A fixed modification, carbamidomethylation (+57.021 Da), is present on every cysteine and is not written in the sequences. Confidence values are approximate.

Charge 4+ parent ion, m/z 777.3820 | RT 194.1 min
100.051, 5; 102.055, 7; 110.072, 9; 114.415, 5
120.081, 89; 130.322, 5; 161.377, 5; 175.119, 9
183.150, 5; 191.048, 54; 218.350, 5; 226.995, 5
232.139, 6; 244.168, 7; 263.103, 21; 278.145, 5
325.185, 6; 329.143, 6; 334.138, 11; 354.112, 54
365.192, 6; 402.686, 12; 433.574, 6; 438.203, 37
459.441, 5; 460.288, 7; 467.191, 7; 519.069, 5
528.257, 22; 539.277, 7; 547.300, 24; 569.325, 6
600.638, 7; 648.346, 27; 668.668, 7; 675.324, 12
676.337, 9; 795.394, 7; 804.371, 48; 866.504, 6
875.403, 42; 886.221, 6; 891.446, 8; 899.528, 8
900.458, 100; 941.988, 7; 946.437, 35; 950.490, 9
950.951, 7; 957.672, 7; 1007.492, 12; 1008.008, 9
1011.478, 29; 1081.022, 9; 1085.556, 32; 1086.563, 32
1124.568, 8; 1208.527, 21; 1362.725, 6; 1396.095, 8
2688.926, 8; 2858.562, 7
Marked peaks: 900.458: y16 2+, 120.081: Imm-F, 804.371: b6, 875.403: b7, 438.203: b7 2+, 946.437: b8, 1011.478: y9, 648.346: y6, 547.300: y5, 528.257: b4, 1208.527: b10, 263.103: internal FD, 402.686: b6 2+, 1007.492: y18 2+, 675.324: b5, 334.138: internal AFD, 175.119: y1, 1081.022: y19 2+, 676.337: internal PLNVDH, 110.072: Imm-H, 1124.568: y10, 891.446: y16-H2O 2+, 795.394: y14 2+, 600.638: y16 3+, 102.055: Imm-E, 325.185: internal PLN, 365.192: b3, 232.139: y2, 329.143: internal NVD
Top hit: HNLYFEAAFDVPLNVDHITFDTPFAGR [confident, 99%]
Formula: C145H204N36O41
Calculated mass: 3105.4985 Da
Matched intensity: 64%
Bond coverage: 16 of 26

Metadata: The sample material stems from Macaca mulatta. Recorded for this sample: material: cerebrospinal fluid. Proteolysis: trypsin. Instrument = Q Exactive; fragmentation = HCD.